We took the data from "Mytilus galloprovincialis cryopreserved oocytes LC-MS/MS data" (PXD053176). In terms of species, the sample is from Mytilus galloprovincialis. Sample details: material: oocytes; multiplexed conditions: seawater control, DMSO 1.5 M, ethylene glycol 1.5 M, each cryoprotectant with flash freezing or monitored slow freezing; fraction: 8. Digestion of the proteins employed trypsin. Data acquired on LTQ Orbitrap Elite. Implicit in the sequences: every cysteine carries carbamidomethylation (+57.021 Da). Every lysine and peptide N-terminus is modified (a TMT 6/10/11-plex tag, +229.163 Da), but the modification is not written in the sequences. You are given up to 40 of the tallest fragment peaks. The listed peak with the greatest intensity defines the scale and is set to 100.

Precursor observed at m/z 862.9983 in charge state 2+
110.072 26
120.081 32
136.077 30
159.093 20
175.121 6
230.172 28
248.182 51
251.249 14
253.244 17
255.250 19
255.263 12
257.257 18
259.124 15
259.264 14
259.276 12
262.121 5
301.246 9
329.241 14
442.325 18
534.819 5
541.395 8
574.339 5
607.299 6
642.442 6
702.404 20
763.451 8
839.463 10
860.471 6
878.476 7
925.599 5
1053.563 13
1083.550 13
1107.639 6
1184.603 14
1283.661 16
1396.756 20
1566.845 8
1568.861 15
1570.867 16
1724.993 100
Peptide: VLVTLSTPFESFR, probability 90%
Mods: only the fixed ones
Formula: C78[13C]4H130N17[15N]O22
Monoisotopic mass: 1723.9712 Da
Share of listed intensity explained: 43%
Precursor neutral mass: 1723.982 Da
Stretches of unproven order: L5-F12
Assigned peaks:
y1 175.12
y9 1083.55
y10 1184.60
y11 1283.66
y12 1396.76
b1 329.24
b2 442.33
b3 541.40
b4 642.44
b7-H2O 925.60
a1 301.25
p 1724.99
immonium F 120.08
cleaved tag 230.17